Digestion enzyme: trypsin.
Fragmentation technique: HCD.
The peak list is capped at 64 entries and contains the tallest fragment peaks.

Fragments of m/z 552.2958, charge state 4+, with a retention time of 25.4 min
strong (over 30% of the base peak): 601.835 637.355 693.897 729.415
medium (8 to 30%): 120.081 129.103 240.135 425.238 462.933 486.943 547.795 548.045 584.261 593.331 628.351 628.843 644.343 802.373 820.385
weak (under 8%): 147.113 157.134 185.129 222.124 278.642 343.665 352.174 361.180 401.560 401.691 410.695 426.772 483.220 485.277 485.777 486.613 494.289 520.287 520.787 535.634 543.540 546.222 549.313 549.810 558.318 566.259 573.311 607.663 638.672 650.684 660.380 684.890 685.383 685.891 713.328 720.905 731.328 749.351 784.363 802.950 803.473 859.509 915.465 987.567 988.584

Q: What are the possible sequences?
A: EKQDTFALASQQKAARAQSK, firm, 99%

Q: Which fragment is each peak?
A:
- imm. F, 120.081
- y1-H2O, 129.103
- y1, 147.113
- int. AL-CO, 157.134
- int. AL, 185.129
- b2-H2O, 240.135
- y11+++, 401.560
- b7-H2O++, 401.691
- b7++, 410.695
- y12+++, 425.238
- y13+++, 462.933
- b4-H2O, 483.220
- y9-NH3++, 485.777
- y14+++, 486.613
- y9++, 494.289
- y15+++, 535.634
- parent-H2O++++, 547.795
- parent-NH3++++, 548.045
- y10-H2O++, 549.313
- y10-NH3++, 549.810
- y10++, 558.318
- y11++, 601.835
- y17+++, 607.663
- y12-H2O++, 628.351
- y12-NH3++, 628.843
- y12++, 637.355
- y6, 660.380
- y13-H2O++, 684.890
- y13-NH3++, 685.383
- y13++, 693.897
- y14-NH3++, 720.905
- y14++, 729.415
- b6, 749.351
- b7-H2O, 802.373
- y15++, 802.950
- b7, 820.385
- y8, 859.509
- b8-H2O, 915.465
- y9, 987.567

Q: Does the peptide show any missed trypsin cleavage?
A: 3 missed, following K2, K13 and R16.

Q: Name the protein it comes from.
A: 3-ketoacyl-CoA thiolase, peroxisomal (ACAA1, P09110), residues 197 to 216.

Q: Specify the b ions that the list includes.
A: b6 and b7.